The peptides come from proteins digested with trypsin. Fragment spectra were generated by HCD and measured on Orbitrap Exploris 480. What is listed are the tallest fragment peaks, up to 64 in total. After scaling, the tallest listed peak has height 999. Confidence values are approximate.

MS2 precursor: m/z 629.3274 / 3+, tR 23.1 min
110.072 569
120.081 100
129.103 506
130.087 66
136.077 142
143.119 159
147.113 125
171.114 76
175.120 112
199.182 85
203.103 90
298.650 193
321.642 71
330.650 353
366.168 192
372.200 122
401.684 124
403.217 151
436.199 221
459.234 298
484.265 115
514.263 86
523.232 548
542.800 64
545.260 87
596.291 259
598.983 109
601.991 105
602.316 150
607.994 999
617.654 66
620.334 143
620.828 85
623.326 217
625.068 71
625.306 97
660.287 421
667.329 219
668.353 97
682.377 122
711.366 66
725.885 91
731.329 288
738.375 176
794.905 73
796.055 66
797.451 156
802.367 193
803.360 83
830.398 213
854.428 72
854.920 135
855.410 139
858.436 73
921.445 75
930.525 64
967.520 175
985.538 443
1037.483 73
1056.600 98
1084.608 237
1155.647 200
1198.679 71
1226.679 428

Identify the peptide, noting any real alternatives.
1. GLLERIDTSVAAHSGM[+15.9949]GR, probability 99%

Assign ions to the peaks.
175.120: y(1); 436.199: y(4); 523.232: y(5); 660.287: y(6); 330.650: y(6)^2+; 731.329: y(7); 366.168: y(7)^2+; 802.367: y(8); 401.684: y(8)^2+; 545.260: y(11)^2+; 858.436: y(16)^2+; 171.114: b(2); 797.451: b(7); 985.538: b(9); 1084.608: b(10); 542.800: b(10)^2+; 1155.647: b(11); 1226.679: b(12); 682.377: b(13)^2+; 725.885: b(14)^2+; 372.200: y(4)-64; 459.234: y(5)-64; 596.291: y(6)-64; 298.650: y(6)-64^2+; 321.642: y(6)-18^2+; 667.329: y(7)-64; 967.520: b(9)-18; 484.265: b(9)-18^2+; 143.119: a(2); 1198.679: a(12); 607.994: precursor-64^3+; 623.326: precursor-18^3+; 514.263: internal-ERID; 110.072: imm. H

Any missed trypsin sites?
The peptide has 1, after R5.

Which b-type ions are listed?
b2, b7, b9, b10, b11, b12, b13 and b14.

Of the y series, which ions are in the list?
y1, y4, y5, y6, y7, y8, y11 and y16.

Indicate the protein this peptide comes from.
Dinitrogenase iron-molybdenum cofactor (DEACI_4120, A0A8S0Y0M5), residues 104 to 121.